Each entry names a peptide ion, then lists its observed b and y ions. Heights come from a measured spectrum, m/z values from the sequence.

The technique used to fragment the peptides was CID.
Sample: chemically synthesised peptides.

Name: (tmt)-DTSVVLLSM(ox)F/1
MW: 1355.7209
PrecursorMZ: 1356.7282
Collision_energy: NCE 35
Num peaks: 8
446.2448 2 b2
533.2769 12 b3
632.3453 32 b4
731.4137 65 b5
844.4977 93 b6
957.5818 100 b7
1044.6139 43 b8
1191.6493 13 b9

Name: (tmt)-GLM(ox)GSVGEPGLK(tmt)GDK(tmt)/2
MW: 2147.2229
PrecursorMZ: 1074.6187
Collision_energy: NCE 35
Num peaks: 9
376.2757 30 y1
548.3242 10 y3
790.4330 10 b6
886.9845 30 b14++
976.4971 60 b8
1172.7404 100 y7
1358.8044 30 y9
1601.9263 10 y12
1772.9617 40 b14

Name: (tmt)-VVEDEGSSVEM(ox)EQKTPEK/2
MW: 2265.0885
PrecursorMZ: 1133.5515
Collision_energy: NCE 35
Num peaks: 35
329.2386 7 b1
428.3070 20 b2
557.3496 26 b3
602.3508 27 y5
617.8029 4 y10++
672.3766 100 b4
730.4094 20 y6
733.3456 4 y13++
797.8669 3 y14++
801.4192 47 b5
858.4406 16 b6
859.4520 28 y7
896.9272 4 b14++
919.9017 3 y16++
945.4727 21 b7
947.4511 6 b15++
969.4359 4 y17++
995.9775 31 b16++
1006.4874 23 y8
1032.5046 19 b8
1060.4988 15 b17++
1135.5299 2 y9
1234.5984 13 y10
1260.6157 39 b10
1321.6304 16 y11
1407.6511 19 b11
1408.6625 13 y12
1465.6840 24 y13
1536.6937 15 b12
1594.7264 34 y14
1664.7523 22 b13
1709.7534 7 y15
1792.8472 1 b14
1838.7960 9 y16
1937.8645 5 y17

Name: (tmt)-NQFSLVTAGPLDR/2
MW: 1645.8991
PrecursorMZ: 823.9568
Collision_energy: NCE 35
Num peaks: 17
344.2131 31 b1
472.2717 54 b2
500.2827 8 y4
557.3042 38 y5
619.3401 38 b3
628.3413 23 y6
706.3721 54 b4
729.3890 69 y7
918.5247 100 b6
941.5414 31 y9
1019.5723 38 b7
1028.5735 62 y10
1090.6094 31 b8
1147.6309 31 b9
1175.6418 92 y11
1303.7004 23 y12
1472.7947 46 b12

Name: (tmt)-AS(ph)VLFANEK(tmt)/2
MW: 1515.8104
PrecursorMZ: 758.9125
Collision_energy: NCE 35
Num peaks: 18
301.2073 24 b1
345.7028 3 y4++
376.2757 62 y1
468.2057 16 b2
505.3183 16 y2
525.3133 1 y7++
567.2741 12 b3
619.3613 44 y3
680.3582 70 b4
690.3984 74 y4
827.4266 34 b5
837.4668 90 y5
898.4637 20 b6
950.5508 100 y6
1012.5066 9 b7
1049.6193 79 y7
1141.5492 19 b8
1216.6177 4 y8

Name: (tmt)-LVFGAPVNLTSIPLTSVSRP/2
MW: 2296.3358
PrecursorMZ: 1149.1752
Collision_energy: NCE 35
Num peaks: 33
343.2543 12 b1
359.2037 1 y3
442.3227 27 b2
458.2722 1 y4
545.3042 4 y5
589.3911 24 b3
646.3519 48 y6
717.4497 67 b5
742.4276 2 y14++
759.4359 7 y7
790.9540 1 y15++
814.5024 2 b6
856.4887 87 y8
913.5709 11 b7
969.5728 11 y9
1027.6138 15 b8
1056.6047 16 y10
1091.6434 44 b19++
1157.6525 15 y11
1241.7455 9 b10
1270.7366 9 y12
1328.7776 12 b11
1384.7794 17 y13
1441.8616 19 b12
1483.8479 7 y14
1580.9006 100 y15
1651.9984 13 b14
1708.9592 25 y17
1753.0461 1 b15
1840.0781 1 b16
1856.0276 26 y18
1939.1466 1 b17
1955.0961 12 y19